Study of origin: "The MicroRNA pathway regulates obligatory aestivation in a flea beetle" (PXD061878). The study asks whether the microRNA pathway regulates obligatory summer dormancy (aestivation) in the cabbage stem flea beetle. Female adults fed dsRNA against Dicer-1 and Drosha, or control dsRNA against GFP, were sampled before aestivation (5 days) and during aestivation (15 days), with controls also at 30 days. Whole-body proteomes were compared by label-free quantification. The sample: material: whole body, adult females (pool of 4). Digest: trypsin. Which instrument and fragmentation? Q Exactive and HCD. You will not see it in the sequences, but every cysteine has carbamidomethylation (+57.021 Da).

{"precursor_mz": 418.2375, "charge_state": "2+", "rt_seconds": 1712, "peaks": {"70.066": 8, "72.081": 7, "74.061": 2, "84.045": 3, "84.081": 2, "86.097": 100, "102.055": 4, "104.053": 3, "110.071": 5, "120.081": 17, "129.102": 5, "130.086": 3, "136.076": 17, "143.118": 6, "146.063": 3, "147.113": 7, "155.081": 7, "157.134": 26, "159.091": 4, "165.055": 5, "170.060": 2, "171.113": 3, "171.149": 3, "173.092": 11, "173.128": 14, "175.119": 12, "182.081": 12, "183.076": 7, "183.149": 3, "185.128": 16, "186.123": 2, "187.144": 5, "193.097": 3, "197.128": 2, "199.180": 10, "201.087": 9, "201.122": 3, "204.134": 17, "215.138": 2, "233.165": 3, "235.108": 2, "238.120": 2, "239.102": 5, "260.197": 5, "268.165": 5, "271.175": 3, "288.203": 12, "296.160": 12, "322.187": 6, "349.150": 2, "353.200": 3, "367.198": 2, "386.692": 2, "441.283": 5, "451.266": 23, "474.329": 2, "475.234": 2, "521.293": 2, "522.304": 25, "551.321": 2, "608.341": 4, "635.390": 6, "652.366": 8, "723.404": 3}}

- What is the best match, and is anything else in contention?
  EALAYLR
Confidence in the match: 0.99
Lower-ranked matches: none close

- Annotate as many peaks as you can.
  175.119,y1
288.203,y2
451.266,y3
522.304,y4
635.390,y5
201.087,b2
271.175,y2-NH3
183.076,b2-H2O
296.160,b3-H2O
367.198,b4-H2O
102.055,a1
173.092,a2
157.134,AL-CO internal
185.128,AL internal
235.108,AY internal
84.045,immonium E-H2O
86.097,immonium L/I
136.076,immonium Y